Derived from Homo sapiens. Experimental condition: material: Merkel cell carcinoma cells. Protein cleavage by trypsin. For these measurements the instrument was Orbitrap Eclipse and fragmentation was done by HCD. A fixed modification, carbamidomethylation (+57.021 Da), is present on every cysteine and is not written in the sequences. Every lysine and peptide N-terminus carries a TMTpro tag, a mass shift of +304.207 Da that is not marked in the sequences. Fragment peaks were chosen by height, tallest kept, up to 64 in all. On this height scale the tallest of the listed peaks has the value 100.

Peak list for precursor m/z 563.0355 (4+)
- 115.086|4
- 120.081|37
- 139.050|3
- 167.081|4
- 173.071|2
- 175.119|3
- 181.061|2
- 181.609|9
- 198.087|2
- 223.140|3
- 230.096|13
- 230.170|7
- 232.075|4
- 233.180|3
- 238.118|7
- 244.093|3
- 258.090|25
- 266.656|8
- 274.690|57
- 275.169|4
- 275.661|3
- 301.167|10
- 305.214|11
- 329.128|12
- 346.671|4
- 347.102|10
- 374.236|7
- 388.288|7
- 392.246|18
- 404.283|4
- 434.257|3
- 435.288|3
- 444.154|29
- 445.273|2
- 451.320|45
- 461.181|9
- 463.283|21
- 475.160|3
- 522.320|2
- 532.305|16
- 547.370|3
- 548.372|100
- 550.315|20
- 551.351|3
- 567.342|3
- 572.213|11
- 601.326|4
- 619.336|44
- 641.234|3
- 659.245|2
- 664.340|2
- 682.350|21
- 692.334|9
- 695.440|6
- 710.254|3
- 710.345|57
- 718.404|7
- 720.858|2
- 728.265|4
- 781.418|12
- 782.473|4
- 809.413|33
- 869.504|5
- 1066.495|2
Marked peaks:
- 451.320: y(1)
- 548.372: y(2)
- 274.690: y(2)(2+)
- 695.440: y(3)
- 782.473: y(4)
- 869.504: y(5)
- 720.858: y(10)(2+)
- 392.246: b(1)
- 463.283: b(2)
- 550.315: b(3)
- 710.345: b(4)
- 809.413: b(5)
- 1066.495: b(7)
- 445.273: b(2)-18
- 532.305: b(3)-18
- 692.334: b(4)-18
- 435.288: a(2)
- 522.320: a(3)
- 682.350: a(4)
- 781.418: a(5)
- 230.096: int. PC-28
- 232.075: int. CA
- 244.093: int. DQ
- 258.090: int. PC
- 329.128: int. PCA
- 347.102: int. CAD
- 444.154: int. PCAD
- 475.160: int. CADQ
- 572.213: int. PCADQ
- 659.245: int. PCADQS
- 120.081: immonium F
- 305.214: tag ion
Putative peptide: SASCVPCADQSSFPK (99%)
Modified residues: only the fixed ones | Share of listed intensity explained: 76% | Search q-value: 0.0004 | Protein match: Serotransferrin (TF, Q29443) | Position in protein: 173-187 | Protein's organism: Bos taurus | Stretches of unproven order: P6-C7, A8-Q10